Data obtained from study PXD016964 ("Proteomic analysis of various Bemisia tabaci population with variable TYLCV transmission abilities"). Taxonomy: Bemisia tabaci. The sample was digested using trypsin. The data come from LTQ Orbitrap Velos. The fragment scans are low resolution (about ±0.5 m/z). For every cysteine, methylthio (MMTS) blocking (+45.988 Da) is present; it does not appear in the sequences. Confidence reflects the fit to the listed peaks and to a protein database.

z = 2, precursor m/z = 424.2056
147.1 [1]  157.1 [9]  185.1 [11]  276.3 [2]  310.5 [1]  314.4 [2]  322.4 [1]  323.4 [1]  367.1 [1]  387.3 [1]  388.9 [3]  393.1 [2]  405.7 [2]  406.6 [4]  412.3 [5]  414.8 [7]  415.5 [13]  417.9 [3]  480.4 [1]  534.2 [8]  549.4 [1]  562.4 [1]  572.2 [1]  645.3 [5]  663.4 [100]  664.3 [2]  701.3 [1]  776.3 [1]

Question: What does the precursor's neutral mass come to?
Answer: 846.397 Da. Working: subtract the proton mass 1.00728 from the m/z, then multiply by 2.

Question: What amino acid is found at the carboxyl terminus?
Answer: Lysine, written K.

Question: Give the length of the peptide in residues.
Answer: Residue count: 7.

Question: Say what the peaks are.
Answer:
534.2	y_4
663.4	y_5
388.9	y_6^2+
185.1	b_2
645.3	y_5-H2O
157.1	a_2
415.5	prec-H2O^2+
664.3	y_5 isotope

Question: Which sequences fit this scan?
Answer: ALEEEEK, high, 98%

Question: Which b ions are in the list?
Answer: b2.

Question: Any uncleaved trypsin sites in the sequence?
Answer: None present.

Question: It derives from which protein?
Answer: 26S proteasome non-ATPase regulatory subunit 14 (BEMITA_LOCUS9102, A0A9P0CDQ8), residues 259 to 265; it is shared, with other genes numbering 1.